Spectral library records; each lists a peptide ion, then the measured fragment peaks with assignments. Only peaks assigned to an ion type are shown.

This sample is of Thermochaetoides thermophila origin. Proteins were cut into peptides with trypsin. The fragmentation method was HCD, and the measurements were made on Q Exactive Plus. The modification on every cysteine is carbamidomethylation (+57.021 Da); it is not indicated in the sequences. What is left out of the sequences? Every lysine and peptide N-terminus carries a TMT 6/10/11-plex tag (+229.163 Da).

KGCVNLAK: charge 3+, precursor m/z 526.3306
ion 230.170: 76 (intact tag)
ion 294.217: 11 (b1 2+)
ion 376.274: 63 (y1)
ion 402.743: 36 (b3 2+)
ion 447.312: 88 (y2)
ion 452.278: 37 (b4 2+)
ion 509.298: 100 (b5 2+)
ion 520.325: 15 (parent-H2O 3+)
ion 520.659: 62 (parent-NH3 3+)
ion 560.395: 43 (y3)
ion 565.840: 53 (b6 2+)
ion 601.360: 34 (b7 2+)
ion 674.442: 53 (y4)
ion 773.508: 18 (y5)
ion 990.561: 20 (y7)
ion 1017.588: 15 (b5)
ion 1130.674: 9 (b6)
Match probability: 99%

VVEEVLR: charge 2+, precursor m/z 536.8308
ion 112.087: 5 (imm(R-NH3))
ion 158.092: 12 (y1-NH3)
ion 175.118: 75 (y1)
ion 230.169: 40 (intact tag)
ion 271.176: 20 (y2-NH3)
ion 288.202: 4 (y2)
ion 301.243: 16 (a1)
ion 329.238: 23 (b1)
ion 358.160: 5 (int VEE)
ion 387.270: 20 (y3)
ion 428.306: 12 (b2)
ion 516.313: 21 (y4)
ion 527.826: 6 (parent-H2O 2+)
ion 529.353: 3 (a3)
ion 557.348: 30 (b3)
ion 645.355: 11 (y5)
ion 658.396: 11 (a4)
ion 686.391: 100 (b4)
ion 744.424: 38 (y6)
ion 757.464: 11 (a5)
ion 785.459: 86 (b5)
ion 870.545: 4 (a6)
ion 898.549: 23 (b6)
Match probability: 99%

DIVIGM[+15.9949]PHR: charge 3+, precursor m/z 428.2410
ion 110.071: 19 (imm(H))
ion 158.092: 3 (y1-NH3)
ion 175.118: 32 (y1)
ion 205.118: 10 (y3 2+)
ion 230.170: 22 (intact tag)
ion 235.118: 8 (int PH)
ion 295.151: 4 (y2-NH3)
ion 312.177: 8 (y2)
ion 345.196: 44 (b1)
ion 392.203: 9 (y3-NH3)
ion 406.909: 15 (parent-CH4SO 3+)
ion 409.229: 55 (y3)
ion 430.285: 25 (a2)
ion 458.280: 100 (b2)
ion 492.267: 8 (y4-CH4SO)
ion 529.354: 14 (a3)
ion 549.288: 63 (y5-CH4SO)
ion 556.266: 4 (y4)
ion 557.348: 100 (b3)
ion 613.286: 30 (y5)
ion 662.372: 24 (y6-CH4SO)
ion 670.431: 9 (b4)
ion 726.369: 6 (y6)
ion 727.453: 32 (b5)
Match probability: 99%

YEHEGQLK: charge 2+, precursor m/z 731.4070
ion 110.071: 4 (imm(H))
ion 230.169: 100 (intact tag)
ion 267.107: 5 (int EH)
ion 365.237: 18 (a1)
ion 376.274: 55 (y1)
ion 393.232: 39 (b1)
ion 470.772: 12 (y6 2+)
ion 489.358: 32 (y2)
ion 494.280: 15 (a2)
ion 522.275: 72 (b2)
ion 617.415: 10 (y3)
ion 631.338: 15 (a3)
ion 659.334: 39 (b3)
ion 674.438: 87 (y4)
ion 722.404: 35 (parent-H2O 2+)
ion 760.381: 16 (a4)
ion 785.470: 6 (y5-H2O)
ion 788.376: 57 (b4)
ion 803.480: 52 (y5)
ion 845.398: 16 (b5)
ion 940.538: 86 (y6)
ion 945.454: 15 (a6)
ion 973.454: 47 (b6)
ion 1051.570: 11 (y7-H2O)
ion 1058.544: 7 (a7)
ion 1069.581: 37 (y7)
ion 1086.539: 32 (b7)
Match probability: 99%

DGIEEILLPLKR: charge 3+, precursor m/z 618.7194
ion 175.118: 27 (y1)
ion 230.169: 40 (intact tag)
ion 345.197: 16 (b1)
ion 363.245: 13 (y4-NH3 2+)
ion 371.759: 23 (y4 2+)
ion 428.303: 17 (y5 2+)
ion 515.300: 12 (b3)
ion 541.386: 52 (y7 2+)
ion 605.907: 13 (y8 2+)
ion 606.410: 15 (y8 2+ M+1)
ion 612.714: 17 (parent-H2O 3+)
ion 644.344: 40 (b4)
ion 725.485: 56 (y4-NH3)
ion 742.512: 73 (y4)
ion 755.481: 31 (y11 2+)
ion 755.981: 36 (y11 2+ M+1)
ion 773.385: 100 (b5)
ion 838.567: 12 (y5-NH3)
ion 840.513: 24 (b11 2+)
ion 841.012: 28 (b11 2+ M+1)
ion 855.596: 24 (y5)
ion 886.471: 81 (b6)
ion 968.685: 17 (y6)
ion 999.554: 53 (b7)
ion 1112.638: 26 (b8)
Match probability: 99%